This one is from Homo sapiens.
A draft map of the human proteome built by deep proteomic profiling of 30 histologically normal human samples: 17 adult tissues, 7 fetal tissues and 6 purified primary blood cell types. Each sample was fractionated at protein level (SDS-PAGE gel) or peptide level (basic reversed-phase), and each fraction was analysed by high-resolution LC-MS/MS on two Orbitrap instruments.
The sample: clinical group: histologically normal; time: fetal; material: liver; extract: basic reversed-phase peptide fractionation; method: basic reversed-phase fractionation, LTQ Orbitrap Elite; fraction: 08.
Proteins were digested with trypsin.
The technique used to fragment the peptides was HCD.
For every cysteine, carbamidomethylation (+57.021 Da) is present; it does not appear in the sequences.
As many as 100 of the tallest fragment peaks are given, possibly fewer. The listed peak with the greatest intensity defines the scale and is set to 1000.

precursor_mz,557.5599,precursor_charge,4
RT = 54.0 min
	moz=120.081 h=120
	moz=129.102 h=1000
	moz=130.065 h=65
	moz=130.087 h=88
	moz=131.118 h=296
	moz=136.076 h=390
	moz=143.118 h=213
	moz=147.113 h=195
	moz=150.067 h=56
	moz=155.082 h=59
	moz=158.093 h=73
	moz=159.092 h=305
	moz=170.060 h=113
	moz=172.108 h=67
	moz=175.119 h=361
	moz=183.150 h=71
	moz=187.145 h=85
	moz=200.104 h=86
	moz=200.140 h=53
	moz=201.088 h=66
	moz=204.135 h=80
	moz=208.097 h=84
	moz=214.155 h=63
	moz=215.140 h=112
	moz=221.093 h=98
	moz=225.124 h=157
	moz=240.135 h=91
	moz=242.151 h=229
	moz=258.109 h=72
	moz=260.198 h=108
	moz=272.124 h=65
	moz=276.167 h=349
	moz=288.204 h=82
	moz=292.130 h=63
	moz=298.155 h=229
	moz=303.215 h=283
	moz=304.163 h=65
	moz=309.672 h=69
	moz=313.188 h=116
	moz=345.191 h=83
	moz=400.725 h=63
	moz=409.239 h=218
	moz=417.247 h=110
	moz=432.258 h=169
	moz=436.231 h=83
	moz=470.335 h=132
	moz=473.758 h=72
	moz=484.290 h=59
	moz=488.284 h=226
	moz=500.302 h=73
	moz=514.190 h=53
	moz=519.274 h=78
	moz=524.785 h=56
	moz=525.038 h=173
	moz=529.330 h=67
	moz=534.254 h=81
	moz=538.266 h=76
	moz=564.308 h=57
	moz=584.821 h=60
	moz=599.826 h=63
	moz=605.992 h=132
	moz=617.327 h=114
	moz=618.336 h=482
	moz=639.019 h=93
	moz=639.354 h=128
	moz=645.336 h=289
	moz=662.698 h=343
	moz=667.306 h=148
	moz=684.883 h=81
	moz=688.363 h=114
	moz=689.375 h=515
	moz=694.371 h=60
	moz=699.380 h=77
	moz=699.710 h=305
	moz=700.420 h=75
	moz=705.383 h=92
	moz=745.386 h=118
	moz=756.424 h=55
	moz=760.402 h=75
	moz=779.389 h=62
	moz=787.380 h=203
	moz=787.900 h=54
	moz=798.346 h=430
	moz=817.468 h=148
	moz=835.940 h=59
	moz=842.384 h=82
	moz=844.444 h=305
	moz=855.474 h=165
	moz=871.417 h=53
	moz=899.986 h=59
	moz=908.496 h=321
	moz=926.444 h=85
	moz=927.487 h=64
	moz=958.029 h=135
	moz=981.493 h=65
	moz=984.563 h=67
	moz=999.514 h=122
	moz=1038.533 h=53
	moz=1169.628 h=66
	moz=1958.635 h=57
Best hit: LQAVKLERDDLEKAWEKR
Match confidence: confident, 99%
Modifications: none | Elemental formula: C98H163N29O30 | Mass error: -0.7 ppm | From protein: Spectrin alpha chain, erythrocytic 1 (SPTA1, P02549) | Protein positions: 1370-1387 | Taxon: Homo sapiens | Observed mass: 2226.210 Da | Order not shown by the fragments: E7-R8
Assigned peaks: 689.38 -> y5; 618.34 -> y4; 175.12 -> y1; 662.70 -> y16(3+); 908.50 -> y14(2+); 844.44 -> y13(2+); 159.09 -> imm(W); 645.34 -> y10(2+); 303.22 -> y2; 242.15 -> b2; 409.24 -> y6(2+); 432.26 -> y3; 225.12 -> b2-17; 817.47 -> y6; 958.03 -> y15(2+); 605.99 -> y14(3+); 639.35 -> y15(3+) iso1; 313.19 -> b3; 639.02 -> y15(3+); 705.38 -> y17(3+); 345.19 -> y5(2+); 158.09 -> y1-17; 473.76 -> y7(2+); 309.67 -> y4(2+); 400.73 -> y6-17(2+); 214.16 -> a2; 779.39 -> y12-17(2+); 584.82 -> b10(2+); 899.99 -> y14-17(2+); 787.90 -> y12(2+)